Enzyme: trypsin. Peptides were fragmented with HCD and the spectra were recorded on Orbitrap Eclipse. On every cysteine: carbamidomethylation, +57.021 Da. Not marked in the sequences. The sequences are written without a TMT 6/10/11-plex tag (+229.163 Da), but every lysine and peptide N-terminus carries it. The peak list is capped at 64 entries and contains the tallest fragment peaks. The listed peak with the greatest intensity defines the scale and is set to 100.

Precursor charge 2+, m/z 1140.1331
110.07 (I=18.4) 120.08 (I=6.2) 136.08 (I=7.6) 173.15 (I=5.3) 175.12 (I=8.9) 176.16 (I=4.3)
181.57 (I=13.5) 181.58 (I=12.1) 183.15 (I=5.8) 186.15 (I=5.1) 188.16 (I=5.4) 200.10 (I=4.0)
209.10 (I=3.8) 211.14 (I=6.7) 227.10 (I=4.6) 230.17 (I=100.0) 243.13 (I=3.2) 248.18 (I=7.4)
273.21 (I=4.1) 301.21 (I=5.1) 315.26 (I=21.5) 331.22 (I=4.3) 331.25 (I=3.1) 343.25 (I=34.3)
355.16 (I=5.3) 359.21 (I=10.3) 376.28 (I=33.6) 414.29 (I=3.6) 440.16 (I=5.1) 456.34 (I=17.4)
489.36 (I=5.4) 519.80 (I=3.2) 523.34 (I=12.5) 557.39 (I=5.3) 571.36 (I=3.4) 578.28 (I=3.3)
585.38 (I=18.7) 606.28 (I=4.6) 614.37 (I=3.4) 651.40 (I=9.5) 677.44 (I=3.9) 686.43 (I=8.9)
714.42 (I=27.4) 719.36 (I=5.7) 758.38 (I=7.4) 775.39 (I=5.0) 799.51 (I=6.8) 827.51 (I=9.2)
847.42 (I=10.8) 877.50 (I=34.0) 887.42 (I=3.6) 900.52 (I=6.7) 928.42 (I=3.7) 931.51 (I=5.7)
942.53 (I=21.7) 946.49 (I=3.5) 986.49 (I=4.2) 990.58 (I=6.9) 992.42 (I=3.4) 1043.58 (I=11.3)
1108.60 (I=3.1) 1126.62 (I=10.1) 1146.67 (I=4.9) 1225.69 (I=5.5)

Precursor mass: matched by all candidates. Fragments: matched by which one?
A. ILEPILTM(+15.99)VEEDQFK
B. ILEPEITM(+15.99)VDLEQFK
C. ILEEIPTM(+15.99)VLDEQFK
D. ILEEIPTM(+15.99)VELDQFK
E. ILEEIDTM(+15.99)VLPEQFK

E, namely ILEEIDTM(+15.99)VLPEQFK.

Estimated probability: 0.99
Ions assigned: immonium F at 120.08, internal LP-28 at 183.15, internal LP at 211.14, internal PE at 227.10, cleaved tag at 230.17, internal LE at 243.13, a1 at 315.26, b1 at 343.25, internal PEQ at 355.16, y1 at 376.28, b2 at 456.34, y2 at 523.34, a3 at 557.39, b3 at 585.38, y3 at 651.40, a4 at 686.43, b4 at 714.42, a5 at 799.51, b5 at 827.51, y5 at 877.50, b6 at 942.53, y6 at 990.58, b7 at 1043.58, b8-64 at 1126.62, b9-64 at 1225.69